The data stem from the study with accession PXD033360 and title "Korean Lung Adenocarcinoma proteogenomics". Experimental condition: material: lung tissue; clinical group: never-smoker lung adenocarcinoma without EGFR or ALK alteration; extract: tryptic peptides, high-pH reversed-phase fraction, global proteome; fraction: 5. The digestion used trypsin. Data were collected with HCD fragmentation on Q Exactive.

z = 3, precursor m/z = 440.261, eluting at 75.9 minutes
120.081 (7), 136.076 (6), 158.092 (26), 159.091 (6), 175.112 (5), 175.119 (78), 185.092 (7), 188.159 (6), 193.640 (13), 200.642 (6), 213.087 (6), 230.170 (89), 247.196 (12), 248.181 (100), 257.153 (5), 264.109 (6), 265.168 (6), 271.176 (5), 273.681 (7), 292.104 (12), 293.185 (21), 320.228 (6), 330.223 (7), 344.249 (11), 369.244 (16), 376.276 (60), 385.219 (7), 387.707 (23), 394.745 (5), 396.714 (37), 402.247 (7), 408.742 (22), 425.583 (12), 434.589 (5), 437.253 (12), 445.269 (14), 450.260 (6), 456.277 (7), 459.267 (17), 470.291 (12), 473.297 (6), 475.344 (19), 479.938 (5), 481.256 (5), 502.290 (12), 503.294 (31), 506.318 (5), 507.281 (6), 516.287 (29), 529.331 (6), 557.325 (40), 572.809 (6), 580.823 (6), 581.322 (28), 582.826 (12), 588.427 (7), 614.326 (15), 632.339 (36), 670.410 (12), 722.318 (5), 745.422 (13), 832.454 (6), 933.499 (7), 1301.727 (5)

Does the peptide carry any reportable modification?
Yep: a TMT 6/10/11-plex tag on the N-terminus.

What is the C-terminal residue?
Arginine (R).

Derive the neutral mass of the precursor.
1317.761 Da; that is (m/z − 1.00728) times 3.

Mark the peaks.
y(1) at 175.119, y(3) at 402.247, y(4) at 503.294, y(5) at 632.339, y(6) at 745.422, y(7) at 832.454, y(8) at 933.499, b(1)++ at 193.640, b(5)++ at 408.742, b(6)++ at 459.267, b(7)++ at 516.287, y(1)-NH3 at 158.092, y(2)-NH3 at 271.176, y(3)-NH3 at 385.219, y(5)-H2O at 614.326, b(2)-NH3 at 470.291, b(3)-NH3 at 557.325, b(4)-NH3 at 670.410, b(6)-H2O++ at 450.260, b(7)-H2O++ at 507.281, precursor-NH3+++ at 434.589, cleaved tag at 230.170

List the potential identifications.
(+229.16)-RTSIETNIR
How sure: 99%

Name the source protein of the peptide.
POU domain, class 2, transcription factor 1 (POU2F1, P14859), residues 383 to 391 (other genes whose proteins hold it: 1).

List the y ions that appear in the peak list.
y1, y3, y4, y5, y6, y7 and y8.